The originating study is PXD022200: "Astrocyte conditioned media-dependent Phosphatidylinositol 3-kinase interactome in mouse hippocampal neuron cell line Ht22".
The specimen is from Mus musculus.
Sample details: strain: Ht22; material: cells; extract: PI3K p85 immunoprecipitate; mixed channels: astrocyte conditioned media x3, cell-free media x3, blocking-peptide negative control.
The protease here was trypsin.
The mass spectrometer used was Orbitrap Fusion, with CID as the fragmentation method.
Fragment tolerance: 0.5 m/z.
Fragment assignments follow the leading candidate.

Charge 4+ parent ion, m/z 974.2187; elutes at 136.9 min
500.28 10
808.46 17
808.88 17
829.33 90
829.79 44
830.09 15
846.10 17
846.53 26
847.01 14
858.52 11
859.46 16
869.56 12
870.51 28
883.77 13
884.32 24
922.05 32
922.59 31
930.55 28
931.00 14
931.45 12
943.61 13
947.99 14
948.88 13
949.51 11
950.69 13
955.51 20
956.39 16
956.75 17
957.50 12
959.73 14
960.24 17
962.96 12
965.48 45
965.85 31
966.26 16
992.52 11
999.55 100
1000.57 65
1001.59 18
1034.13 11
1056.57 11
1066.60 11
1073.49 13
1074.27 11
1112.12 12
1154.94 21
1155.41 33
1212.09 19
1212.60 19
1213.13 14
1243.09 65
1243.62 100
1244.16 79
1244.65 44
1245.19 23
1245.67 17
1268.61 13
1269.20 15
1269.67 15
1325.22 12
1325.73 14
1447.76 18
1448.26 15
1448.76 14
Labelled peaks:
* 999.55 = y8
* 500.28 = y8 2+
* 955.51 = y15 2+
* 1112.12 = y18 2+
* 1066.60 = b13 2+
* 1212.60 = b15 2+
* 1269.20 = b16 2+
* 1325.73 = b17 2+
* 1000.57 = y8 isotope
Putative IDs:
* [iTRAQ8plex]-ADN[Deamidated]N[Deamidated]FNK[iTRAQ8plex]EQQNAFYEILNMPNLNEEQR, very low
* [iTRAQ8plex]-ADN[Deamidated]NFN[Deamidated]K[iTRAQ8plex]EQQNAFYEILNMPNLNEEQR, very low
* [iTRAQ8plex]-ADNN[Deamidated]FN[Deamidated]K[iTRAQ8plex]EQQNAFYEILNMPNLNEEQR, very low
* [iTRAQ8plex]-ADN[Deamidated]NFNK[iTRAQ8plex]EQ[Deamidated]QNAFYEILNMPNLNEEQR, very low
Precursor neutral mass: 3892.846 Da